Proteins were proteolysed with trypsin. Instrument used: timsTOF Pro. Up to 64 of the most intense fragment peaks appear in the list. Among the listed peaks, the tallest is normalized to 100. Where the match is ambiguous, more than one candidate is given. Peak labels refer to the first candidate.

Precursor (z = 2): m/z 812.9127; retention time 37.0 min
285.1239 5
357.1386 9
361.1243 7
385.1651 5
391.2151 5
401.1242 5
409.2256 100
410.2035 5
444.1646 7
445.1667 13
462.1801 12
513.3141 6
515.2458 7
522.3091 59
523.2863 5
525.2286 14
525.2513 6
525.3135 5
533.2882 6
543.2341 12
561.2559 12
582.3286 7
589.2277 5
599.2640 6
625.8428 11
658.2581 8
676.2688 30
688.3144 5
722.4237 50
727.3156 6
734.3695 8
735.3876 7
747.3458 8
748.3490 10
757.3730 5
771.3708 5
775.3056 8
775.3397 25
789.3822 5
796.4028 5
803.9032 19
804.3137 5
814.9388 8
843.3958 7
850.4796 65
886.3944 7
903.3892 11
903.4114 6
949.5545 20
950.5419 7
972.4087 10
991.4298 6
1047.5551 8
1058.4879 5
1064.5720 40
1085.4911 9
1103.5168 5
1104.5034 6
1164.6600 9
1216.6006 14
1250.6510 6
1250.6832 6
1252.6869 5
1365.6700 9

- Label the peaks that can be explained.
  357.14 is b4-H2O | 391.22 is y3-H2O | 409.23 is y3 | 444.16 is b5-H2O | 462.18 is b5 | 522.31 is y4 | 543.23 is b6-H2O | 561.26 is b6 | 582.33 is y10++ | 625.84 is y11++ | 658.26 is b7-H2O | 676.27 is b7 | 722.42 is y6 | 747.35 is a8 | 775.34 is b8 | 803.90 is p-H2O++ | 850.48 is y7 | 886.39 is b9-NH3 | 903.41 is b9 | 949.55 is y8 | 972.41 is b10-H2O | 1047.56 is y9-NH3 | 1064.57 is y9 | 1085.49 is b11-H2O | 1103.52 is b11 | 1216.60 is b12 | 1250.68 is y11

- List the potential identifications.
  1) SATDSVDVQSILPHR	very strong

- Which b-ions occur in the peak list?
  b5, b6, b7, b8, b9, b11 and b12.

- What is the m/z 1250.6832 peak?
  What appears at m/z 1250.6832 is y11, namely the last 11 residues (SVDVQSILPHR), charge 1+.